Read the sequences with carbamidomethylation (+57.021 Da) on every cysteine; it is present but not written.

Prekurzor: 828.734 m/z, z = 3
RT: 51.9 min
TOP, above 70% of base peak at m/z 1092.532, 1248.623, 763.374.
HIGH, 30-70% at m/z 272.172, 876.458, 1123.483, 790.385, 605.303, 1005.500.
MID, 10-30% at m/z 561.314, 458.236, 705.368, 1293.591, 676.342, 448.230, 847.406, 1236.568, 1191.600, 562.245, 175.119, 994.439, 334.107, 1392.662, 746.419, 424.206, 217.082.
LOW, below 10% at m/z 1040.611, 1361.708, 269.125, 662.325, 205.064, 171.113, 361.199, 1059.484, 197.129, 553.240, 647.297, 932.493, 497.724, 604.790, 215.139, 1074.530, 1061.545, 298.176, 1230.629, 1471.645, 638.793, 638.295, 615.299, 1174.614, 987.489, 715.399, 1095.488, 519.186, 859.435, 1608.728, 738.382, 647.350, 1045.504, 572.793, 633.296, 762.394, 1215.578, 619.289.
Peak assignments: 175.119 -> y1+ +R | 361.199 -> y2+ +W | 448.230 -> y3+ +S | 561.314 -> y4+ +I | 676.342 -> y5+ +D | 763.374 -> y6+ +S | 876.458 -> y7+ +I | 1005.500 -> y8+ +E | 1092.532 -> y9+ +S | 1191.600 -> y10+ +V | 1248.623 -> y11+ +G | 1361.708 -> y12+ +I | 458.236 -> b4+ | 605.303 -> b5+ +F | 662.325 -> b6+ +G | 790.385 -> b7+ +Q | 847.406 -> b8+ +G | 424.206 -> b8++ | 994.439 -> b9+ +M(+15.99) | 497.724 -> b9++ | 1123.483 -> b10+ +E | 562.245 -> b10++ | 1236.568 -> b11+ +I | 1293.591 -> b12+ +G | 647.297 -> b12++ | 1392.662 -> b13+ +V | 1608.728 -> b15+ +SE | 859.435 -> y7-NH3+ | 987.489 -> y8-H2O+ | 1074.530 -> y9-H2O+ | 1059.484 -> b10-CH4SO+ | 553.240 -> b10-H2O++ | 638.295 -> b12-H2O++ | 762.394 -> a7+ | 1095.488 -> a10+ | 171.113 -> int. IG | 205.064 -> int. GM(+15.99) | 217.082 -> int. SE | 334.107 -> int. GM(+15.99)E | 638.793 -> b12-H2O++ M+1
Proposed sequence: RDSVFGQGM(+15.99)EIGVSEISDISWR
ID confidence: 99%
Mods: oxidation on M9 | Chemical formula: C106H166N30O37S | Backbone bonds with an ion: 18 of 21 | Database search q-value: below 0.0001 | Source protein: Insulinase family protein (H16_A0364, Q0KEQ6) | Species: Cupriavidus necator

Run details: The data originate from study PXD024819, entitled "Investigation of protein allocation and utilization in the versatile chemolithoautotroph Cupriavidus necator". Species sampled: Cupriavidus necator H16. Sample conditions: strain: H16 (DSM 428); genome: GCA_000009285.2; material: whole cells; setting: chemostat steady state; medium: minimal medium, ammonium limitation (fructose carbon source); dilution rate: 0.25 per hour. Proteolysis was carried out with trypsin. Spectra were acquired by HCD fragmentation; the instrument was Q Exactive HF.